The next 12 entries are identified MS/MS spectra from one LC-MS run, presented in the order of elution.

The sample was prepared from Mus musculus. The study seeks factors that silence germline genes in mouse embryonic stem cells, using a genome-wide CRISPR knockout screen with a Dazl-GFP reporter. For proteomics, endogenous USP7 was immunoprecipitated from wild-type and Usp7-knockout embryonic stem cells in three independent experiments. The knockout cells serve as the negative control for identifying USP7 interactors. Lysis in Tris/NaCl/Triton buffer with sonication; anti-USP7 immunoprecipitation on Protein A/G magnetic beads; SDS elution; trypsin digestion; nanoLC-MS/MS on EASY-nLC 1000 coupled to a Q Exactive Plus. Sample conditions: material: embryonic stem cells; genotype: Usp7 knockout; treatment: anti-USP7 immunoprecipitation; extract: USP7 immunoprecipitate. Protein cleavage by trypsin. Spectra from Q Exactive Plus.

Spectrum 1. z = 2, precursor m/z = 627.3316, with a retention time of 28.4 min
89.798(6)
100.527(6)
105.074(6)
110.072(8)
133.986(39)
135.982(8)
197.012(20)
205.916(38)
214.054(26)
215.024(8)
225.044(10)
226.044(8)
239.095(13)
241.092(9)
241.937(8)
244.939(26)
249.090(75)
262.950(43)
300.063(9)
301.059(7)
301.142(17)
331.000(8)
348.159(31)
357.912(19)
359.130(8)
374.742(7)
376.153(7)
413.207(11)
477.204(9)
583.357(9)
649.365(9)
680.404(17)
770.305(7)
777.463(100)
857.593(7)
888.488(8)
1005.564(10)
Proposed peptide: TM(ox)VEPPPGKGPK
Confidence: high, 90%
Annotation: b_2+ 249.090, b_3+ 348.159, internal-M(ox)VE 376.153, b_4+ 477.204, y_6+ 583.357, y_7+ 680.404, y_8+ 777.463, y_9-H2O+ 888.488, y_10+ 1005.564

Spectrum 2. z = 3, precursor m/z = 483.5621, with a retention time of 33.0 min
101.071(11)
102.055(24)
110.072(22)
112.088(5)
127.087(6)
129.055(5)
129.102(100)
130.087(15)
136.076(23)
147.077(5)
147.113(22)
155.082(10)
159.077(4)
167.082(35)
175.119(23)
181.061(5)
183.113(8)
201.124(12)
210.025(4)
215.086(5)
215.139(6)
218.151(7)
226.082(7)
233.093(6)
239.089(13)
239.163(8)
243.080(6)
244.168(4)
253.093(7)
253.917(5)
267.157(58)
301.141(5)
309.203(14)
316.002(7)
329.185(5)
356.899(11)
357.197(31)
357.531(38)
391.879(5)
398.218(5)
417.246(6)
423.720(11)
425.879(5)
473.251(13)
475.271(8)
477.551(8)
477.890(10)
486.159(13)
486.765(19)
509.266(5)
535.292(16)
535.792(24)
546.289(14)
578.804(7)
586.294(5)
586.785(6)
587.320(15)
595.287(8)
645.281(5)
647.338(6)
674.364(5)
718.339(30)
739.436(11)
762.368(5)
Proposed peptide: QMEDVKGDEAQAK
Confidence: very high, 99%
Annotation: a_1+ 101.071, imm(E) 102.055, y_1-H2O+ 129.102, y_1-NH3+ 130.087, y_1+ 147.113, y_2-NH3+ 201.124, y_2+ 218.151, b_2-NH3+ 243.080, y_3-NH3+ 329.185, y_4+ 417.246, y_8++ 423.720, y_9++ 473.251, precursor-NH3+++ 477.890, y_5+ 546.289, y_11++ 595.287, y_7+ 718.339

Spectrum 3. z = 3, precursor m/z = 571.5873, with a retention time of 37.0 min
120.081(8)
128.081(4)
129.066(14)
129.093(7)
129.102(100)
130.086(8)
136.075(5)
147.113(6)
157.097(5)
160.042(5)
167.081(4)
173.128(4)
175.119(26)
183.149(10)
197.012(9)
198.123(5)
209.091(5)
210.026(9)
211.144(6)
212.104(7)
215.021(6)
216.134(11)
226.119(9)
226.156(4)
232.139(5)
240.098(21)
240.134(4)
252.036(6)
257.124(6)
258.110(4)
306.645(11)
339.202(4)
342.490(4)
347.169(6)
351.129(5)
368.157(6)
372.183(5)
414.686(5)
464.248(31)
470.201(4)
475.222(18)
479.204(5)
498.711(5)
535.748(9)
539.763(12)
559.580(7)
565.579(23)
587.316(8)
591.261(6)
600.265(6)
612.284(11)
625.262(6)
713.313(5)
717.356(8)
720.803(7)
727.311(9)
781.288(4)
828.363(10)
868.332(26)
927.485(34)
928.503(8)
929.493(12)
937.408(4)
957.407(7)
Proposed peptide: QQQEELETDHGAGDR
Confidence: very high, 99%
Annotation: y_1+ 175.119, b_2-NH3+ 240.098, b_2+ 257.124, y_6++ 306.645, y_3+ 347.169, b_3-NH3+ 368.157, y_8++ 414.686, y_9-H2O++ 470.201, y_5+ 475.222, y_9++ 479.204, y_10++ 535.748, precursor-H2O+++ 565.579, y_11-H2O++ 591.261, y_11++ 600.265, y_6+ 612.284, b_5-H2O+ 625.262, y_7+ 727.311, y_8+ 828.363, y_9+ 957.407

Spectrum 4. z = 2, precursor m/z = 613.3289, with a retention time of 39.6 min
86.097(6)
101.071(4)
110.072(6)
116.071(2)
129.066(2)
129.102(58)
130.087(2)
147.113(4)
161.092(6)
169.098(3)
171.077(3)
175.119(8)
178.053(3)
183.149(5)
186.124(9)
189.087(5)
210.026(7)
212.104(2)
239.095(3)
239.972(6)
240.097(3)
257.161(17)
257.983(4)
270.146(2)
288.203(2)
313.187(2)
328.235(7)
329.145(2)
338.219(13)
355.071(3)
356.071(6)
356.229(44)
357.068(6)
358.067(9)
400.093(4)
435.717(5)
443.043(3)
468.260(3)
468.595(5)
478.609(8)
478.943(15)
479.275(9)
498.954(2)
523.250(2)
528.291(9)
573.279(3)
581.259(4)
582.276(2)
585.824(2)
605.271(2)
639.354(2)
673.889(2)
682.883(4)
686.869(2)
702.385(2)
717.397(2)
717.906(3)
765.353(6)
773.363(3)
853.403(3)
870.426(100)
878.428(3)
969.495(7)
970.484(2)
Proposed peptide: AGKVPNMPQQR
Confidence: very high, 99%
Annotation: a_2+ 101.071, b_2+ 129.066, y_1+ 175.119, internal-GK 186.124, internal-PN 212.104, b_3+ 257.161, a_4+ 328.235, b_4-H2O+ 338.219, b_4+ 356.229, y_7++ 435.717, y_4+ 528.291, y_7-NH3+ 853.403, y_7+ 870.426, y_8+ 969.495

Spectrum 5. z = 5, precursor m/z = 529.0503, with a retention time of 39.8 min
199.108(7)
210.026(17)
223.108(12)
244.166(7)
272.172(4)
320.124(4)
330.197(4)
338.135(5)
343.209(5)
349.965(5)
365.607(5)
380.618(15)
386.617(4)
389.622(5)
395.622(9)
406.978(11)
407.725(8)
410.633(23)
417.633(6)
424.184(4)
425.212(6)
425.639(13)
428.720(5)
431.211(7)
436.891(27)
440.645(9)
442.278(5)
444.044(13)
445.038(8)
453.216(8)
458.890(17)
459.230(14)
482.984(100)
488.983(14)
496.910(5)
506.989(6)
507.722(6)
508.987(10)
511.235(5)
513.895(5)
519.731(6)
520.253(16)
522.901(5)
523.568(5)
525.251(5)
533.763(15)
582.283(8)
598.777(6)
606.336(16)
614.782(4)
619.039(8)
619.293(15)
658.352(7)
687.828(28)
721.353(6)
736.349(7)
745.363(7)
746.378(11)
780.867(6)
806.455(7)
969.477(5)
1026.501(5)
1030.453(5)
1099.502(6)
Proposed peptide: APPTSKPEDSAADPNHGSHSESVAPR
Confidence: high, 90%
Annotation: y_2+ 272.172, y_3+ 343.209, y_4+ 442.278, y_13+++ 458.890, y_11++ 582.283, y_6+ 658.352, y_13++ 687.828, y_15++ 780.867, y_9+ 969.477, y_10+ 1026.501, y_20++ 1030.453

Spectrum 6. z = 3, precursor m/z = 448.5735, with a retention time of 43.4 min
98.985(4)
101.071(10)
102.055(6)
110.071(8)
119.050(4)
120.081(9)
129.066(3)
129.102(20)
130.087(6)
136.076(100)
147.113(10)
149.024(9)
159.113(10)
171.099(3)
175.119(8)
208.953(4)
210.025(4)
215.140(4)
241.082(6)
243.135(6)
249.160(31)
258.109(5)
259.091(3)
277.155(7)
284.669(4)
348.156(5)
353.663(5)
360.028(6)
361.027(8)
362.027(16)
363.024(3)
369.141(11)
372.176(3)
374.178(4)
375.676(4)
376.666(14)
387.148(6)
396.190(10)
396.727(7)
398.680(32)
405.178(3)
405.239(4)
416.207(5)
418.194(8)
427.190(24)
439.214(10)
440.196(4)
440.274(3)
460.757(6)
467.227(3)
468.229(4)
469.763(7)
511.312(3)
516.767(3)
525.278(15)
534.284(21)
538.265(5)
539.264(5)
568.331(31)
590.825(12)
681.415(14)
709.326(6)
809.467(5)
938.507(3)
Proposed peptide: YLEEQIGAHRK
Confidence: very high, 99%
Annotation: imm(Q) 101.071, imm(E) 102.055, imm(H) 110.071, internal-GA 129.066, y_1-H2O+ 129.102, y_1-NH3+ 130.087, imm(Y) 136.076, y_1+ 147.113, internal-LE-CO 215.140, internal-EE-H2O 241.082, internal-LE 243.135, a_2+ 249.160, internal-EQ 258.109, internal-EE 259.091, b_2+ 277.155, y_5++ 284.669, internal-EEQ-H2O 369.141, internal-LEE 372.176, internal-EEQ 387.148, y_7-NH3++ 396.727, y_7++ 405.239, y_3+ 440.274, y_8-H2O++ 460.757, y_8++ 469.763, y_4+ 511.312, y_9-H2O++ 525.278, y_9++ 534.284, y_5+ 568.331, y_10++ 590.825, y_6+ 681.415, y_7+ 809.467, y_8+ 938.507

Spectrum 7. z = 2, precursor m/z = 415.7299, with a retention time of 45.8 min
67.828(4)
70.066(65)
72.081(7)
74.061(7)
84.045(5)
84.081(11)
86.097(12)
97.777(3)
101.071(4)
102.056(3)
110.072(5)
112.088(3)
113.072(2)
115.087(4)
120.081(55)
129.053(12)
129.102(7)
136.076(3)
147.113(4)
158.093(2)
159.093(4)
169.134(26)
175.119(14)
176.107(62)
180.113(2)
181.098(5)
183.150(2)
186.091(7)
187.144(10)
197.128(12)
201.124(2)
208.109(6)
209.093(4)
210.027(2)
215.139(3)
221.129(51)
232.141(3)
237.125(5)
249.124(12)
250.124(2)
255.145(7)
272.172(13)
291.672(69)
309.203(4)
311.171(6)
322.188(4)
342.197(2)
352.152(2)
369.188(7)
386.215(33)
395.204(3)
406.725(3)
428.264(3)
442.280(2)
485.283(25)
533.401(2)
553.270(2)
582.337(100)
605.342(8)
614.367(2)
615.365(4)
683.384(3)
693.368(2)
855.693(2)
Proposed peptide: FTPVNPR
Confidence: very high, 99%
Annotation: imm(P) 70.066, imm(V) 72.081, imm(T) 74.061, imm(R-NH3) 112.088, imm(F) 120.081, y_1-NH3+ 158.093, internal-PV-CO 169.134, y_1+ 175.119, internal-PV 197.128, a_2+ 221.129, b_2+ 249.124, y_2-NH3+ 255.145, y_2+ 272.172, y_5++ 291.672, internal-PVN 311.171, y_6++ 342.197, y_3-NH3+ 369.188, y_3+ 386.215, precursor-H2O++ 406.725, y_4+ 485.283, y_5+ 582.337, y_6+ 683.384

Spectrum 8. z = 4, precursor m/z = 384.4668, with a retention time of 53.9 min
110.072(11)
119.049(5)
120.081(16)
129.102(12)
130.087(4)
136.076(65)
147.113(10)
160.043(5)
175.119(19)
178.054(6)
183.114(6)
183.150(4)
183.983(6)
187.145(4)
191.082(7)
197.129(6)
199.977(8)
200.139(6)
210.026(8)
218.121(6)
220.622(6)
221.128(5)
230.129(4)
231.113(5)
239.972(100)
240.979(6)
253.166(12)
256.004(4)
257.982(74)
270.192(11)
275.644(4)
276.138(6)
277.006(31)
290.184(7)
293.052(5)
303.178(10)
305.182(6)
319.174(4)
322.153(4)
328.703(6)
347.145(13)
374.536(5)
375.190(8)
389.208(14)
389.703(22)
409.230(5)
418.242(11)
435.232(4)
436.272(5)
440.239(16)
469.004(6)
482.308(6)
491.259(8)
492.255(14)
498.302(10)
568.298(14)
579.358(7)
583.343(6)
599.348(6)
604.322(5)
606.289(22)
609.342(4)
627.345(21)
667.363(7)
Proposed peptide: IRVEEIQVQHQR
Confidence: very high, 99%
Annotation: imm(H) 110.072, y_1+ 175.119, y_3++ 220.622, b_2-NH3+ 253.166, b_2+ 270.192, y_4-NH3++ 276.138, y_2+ 303.178, y_6-NH3++ 389.703, y_3+ 440.239, b_4+ 498.302, y_4+ 568.298, a_5+ 599.348, b_5-H2O+ 609.342, b_5+ 627.345, y_5+ 667.363

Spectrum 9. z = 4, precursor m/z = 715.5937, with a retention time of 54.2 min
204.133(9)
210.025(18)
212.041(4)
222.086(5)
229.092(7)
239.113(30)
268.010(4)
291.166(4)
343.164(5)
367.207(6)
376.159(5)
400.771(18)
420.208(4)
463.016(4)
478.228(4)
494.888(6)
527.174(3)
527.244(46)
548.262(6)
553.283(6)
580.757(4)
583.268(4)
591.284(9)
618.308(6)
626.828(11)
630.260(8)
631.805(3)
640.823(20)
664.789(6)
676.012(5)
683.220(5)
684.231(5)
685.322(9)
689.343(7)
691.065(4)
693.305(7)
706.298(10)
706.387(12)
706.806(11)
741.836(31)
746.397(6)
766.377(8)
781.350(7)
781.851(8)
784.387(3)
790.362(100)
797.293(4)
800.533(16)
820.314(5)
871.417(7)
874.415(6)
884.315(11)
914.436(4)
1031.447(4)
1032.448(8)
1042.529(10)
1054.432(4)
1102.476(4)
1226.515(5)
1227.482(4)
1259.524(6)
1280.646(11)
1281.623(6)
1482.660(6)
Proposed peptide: THKWEQKENVPPGPEAC(cam)SVHQEGSK
Confidence: very high, 99%
Annotation: b_2+ 239.113, y_3+ 291.166, y_6++ 343.164, b_3+ 367.207, y_4+ 420.208, internal-PPGPE 478.228, y_14+++ 494.888, y_15+++ 527.244, y_5+ 548.262, b_4+ 553.283, b_9++ 591.284, b_10-H2O++ 631.805, b_10++ 640.823, y_12++ 664.789, y_6+ 685.322, b_11++ 689.343, y_13++ 693.305, y_14++ 741.836, b_13++ 766.377, y_15-H2O++ 781.350, y_15-NH3++ 781.851, y_7+ 784.387, y_15++ 790.362, y_8+ 871.417, y_23+++ 874.415, y_9+ 1031.447, y_10+ 1102.476, b_10+ 1280.646, y_14+ 1482.660

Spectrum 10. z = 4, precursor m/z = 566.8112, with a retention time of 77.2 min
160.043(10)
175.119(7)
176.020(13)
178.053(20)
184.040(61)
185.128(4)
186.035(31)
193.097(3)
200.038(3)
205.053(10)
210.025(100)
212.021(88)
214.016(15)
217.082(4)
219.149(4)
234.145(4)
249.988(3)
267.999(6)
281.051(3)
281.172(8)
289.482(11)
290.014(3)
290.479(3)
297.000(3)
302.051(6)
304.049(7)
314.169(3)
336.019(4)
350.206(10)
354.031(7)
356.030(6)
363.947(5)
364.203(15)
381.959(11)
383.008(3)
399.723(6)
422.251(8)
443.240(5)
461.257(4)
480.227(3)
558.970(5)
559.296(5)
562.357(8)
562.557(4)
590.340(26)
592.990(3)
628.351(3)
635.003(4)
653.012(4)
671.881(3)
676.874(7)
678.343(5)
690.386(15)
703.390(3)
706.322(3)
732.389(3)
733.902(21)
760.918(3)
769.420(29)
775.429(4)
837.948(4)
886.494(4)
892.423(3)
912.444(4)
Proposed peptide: RPPAPAHASPIRAPEVEELAR
Confidence: high, 90%
Annotation: y_1+ 175.119, internal-ELA 314.169, b_7++ 364.203, b_8++ 399.723, b_4+ 422.251, b_9++ 443.240, y_15+++ 558.970, precursor-NH3++++ 562.557, b_6+ 590.340, b_17+++ 592.990, y_12++ 690.386, y_13++ 733.902, y_14++ 769.420, y_15++ 837.948

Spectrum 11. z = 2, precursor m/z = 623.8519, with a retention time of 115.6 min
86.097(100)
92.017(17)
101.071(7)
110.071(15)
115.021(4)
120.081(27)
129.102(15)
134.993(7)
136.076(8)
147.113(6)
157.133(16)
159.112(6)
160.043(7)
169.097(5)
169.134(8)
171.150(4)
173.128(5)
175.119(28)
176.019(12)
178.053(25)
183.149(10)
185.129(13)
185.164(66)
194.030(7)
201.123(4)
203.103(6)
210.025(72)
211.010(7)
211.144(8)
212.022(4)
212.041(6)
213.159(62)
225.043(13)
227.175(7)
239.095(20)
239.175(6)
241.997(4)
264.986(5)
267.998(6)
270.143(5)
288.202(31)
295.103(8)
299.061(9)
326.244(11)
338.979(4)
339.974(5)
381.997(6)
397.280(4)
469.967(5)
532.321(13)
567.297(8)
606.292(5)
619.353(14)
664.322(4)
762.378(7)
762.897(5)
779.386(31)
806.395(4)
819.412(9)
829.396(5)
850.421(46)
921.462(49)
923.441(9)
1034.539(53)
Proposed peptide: VILAAC(cam)SPFLR
Confidence: very high, 99%
Annotation: imm(L/I) 86.097, imm(F) 120.081, internal-LA-CO 157.133, y_1+ 175.119, internal-LA 185.129, a_2+ 185.164, b_2+ 213.159, internal-IL 227.175, y_2+ 288.202, b_3+ 326.244, b_4+ 397.280, y_4+ 532.321, y_5+ 619.353, y_6+ 779.386, y_7+ 850.421, y_8+ 921.462, y_9+ 1034.539

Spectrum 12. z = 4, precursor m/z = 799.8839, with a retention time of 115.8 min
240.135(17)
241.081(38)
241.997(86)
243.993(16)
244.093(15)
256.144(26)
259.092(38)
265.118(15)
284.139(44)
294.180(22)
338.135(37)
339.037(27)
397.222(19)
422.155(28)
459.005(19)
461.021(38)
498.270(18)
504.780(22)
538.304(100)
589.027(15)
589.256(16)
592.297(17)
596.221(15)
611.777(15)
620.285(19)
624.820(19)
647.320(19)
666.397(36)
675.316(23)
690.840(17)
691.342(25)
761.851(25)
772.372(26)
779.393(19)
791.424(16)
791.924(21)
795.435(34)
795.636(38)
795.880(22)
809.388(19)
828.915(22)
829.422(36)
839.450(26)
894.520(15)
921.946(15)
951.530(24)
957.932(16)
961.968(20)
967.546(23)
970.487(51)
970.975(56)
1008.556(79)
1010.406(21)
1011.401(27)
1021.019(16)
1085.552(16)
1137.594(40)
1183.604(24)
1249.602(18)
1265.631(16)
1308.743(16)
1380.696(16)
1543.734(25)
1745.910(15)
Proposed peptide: QPEEEAENTKTPWLYDQEGGVEKPFFK
Confidence: very high, 99%
Annotation: internal-EE-H2O 241.081, internal-EN 244.093, internal-PW-CO 256.144, internal-EE 259.092, internal-PW 284.139, y_2+ 294.180, b_3-NH3+ 338.135, internal-PWL 397.222, internal-TPWL 498.270, y_9++ 504.780, y_4+ 538.304, b_5-NH3+ 596.221, b_11-H2O++ 620.285, y_11-NH3++ 624.820, y_16+++ 647.320, y_5+ 666.397, internal-PWLYD 675.316, y_12++ 690.840, y_12++ iso1 691.342, b_13-H2O++ 761.851, y_13++ 772.372, y_6+ 795.435, precursor-NH3++++ 795.636, precursor-NH3++++ iso1 795.880, y_14++ 828.915, y_14++ iso1 829.422, y_7+ 894.520, y_15++ 921.946, y_8+ 951.530, b_16-NH3++ 957.932, y_16-NH3++ 961.968, y_16++ 970.487, y_9+ 1008.556, b_9-H2O+ 1010.406, b_9-NH3+ 1011.401, y_17++ 1021.019, y_10+ 1137.594, y_20-H2O++ 1183.604, y_11+ 1265.631, y_12+ 1380.696, y_13+ 1543.734